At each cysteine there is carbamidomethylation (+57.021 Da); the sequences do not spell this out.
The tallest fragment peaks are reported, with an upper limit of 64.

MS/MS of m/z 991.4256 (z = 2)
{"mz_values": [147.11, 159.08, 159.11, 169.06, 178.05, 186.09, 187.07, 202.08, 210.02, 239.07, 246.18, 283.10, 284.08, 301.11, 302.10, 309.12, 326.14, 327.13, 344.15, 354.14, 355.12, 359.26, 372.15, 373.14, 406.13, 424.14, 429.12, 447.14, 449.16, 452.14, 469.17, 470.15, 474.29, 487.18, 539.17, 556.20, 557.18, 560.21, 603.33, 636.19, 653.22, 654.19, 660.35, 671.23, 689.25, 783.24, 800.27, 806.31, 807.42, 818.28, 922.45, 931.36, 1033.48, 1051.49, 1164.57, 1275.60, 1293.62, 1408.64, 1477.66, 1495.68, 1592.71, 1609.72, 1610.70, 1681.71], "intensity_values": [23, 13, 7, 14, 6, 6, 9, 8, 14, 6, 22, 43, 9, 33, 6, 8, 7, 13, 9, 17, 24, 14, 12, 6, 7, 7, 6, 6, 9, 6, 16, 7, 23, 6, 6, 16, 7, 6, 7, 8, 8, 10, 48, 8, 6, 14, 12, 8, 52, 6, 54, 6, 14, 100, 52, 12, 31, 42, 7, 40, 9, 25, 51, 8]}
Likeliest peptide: EGNAN(+0.98)SDEIEDFGEDIVK - probable
Mods: deamidation on N5 | Chemical formula: C82H124N20O37 | Explained intensity: 81% | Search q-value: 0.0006 | Observed mass: 1980.837 Da
Annotation: 147.11 y1; 159.08 a2; 169.06 b2-H2O; 186.09 int. NA; 187.07 b2; 246.18 y2; 283.10 b3-H2O; 284.08 b3-NH3; 301.11 b3; 302.10 int. GED; 344.15 a4; 354.14 b4-H2O; 355.12 b4-NH3; 359.26 y3; 372.15 b4; 447.14 int. N(+0.98)SDE; 449.16 int. EDFG; 469.17 b5-H2O; 470.15 b5-NH3; 474.29 y4; 487.18 b5; 556.20 b6-H2O; 557.18 b6-NH3; 603.33 y5; 660.35 y6; 671.23 b7-H2O; 800.27 b8-H2O; 807.42 y7; 818.28 b8; 922.45 y8; 931.36 b9; 1033.48 y9-H2O; 1051.49 y9; 1164.57 y10; 1275.60 y11-H2O; 1293.62 y11; 1408.64 y12; 1477.66 y13-H2O; 1495.68 y13; 1610.70 y14

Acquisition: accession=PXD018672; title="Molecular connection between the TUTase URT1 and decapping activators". The sample was prepared from Arabidopsis thaliana. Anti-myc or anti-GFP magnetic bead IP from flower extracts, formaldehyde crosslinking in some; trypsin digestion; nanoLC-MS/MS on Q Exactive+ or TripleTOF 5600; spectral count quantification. Protease: trypsin.